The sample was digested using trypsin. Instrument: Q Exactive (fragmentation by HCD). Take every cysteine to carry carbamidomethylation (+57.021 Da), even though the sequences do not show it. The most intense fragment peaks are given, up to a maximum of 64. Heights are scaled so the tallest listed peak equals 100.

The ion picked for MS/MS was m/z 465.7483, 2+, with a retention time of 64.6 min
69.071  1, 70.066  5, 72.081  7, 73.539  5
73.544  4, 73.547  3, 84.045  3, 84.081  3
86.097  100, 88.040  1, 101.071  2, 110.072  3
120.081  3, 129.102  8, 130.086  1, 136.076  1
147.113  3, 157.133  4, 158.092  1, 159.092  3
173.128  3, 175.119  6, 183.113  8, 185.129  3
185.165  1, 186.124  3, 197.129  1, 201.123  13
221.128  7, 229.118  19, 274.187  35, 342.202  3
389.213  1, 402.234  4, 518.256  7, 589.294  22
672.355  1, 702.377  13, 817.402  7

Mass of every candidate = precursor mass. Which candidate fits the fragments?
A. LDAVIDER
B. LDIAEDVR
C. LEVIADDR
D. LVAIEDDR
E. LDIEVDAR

B (LDIAEDVR). Matching b and y ions: 4 for A, 9 for B, 4 for C, 2 for D and 6 for E.

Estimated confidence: 0.99
Annotated peaks:
175.119  y1 +R
274.187  y2 +V
389.213  y3 +D
518.256  y4 +E
589.294  y5 +A
702.377  y6 +I
817.402  y7 +D
229.118  b2 +LD
342.202  b3 +I
158.092  y1-NH3
201.123  a2
157.133  int. IA-CO
185.129  int. IA
72.081  immonium V
84.045  immonium E-H2O
86.097  immonium L/I
88.040  immonium D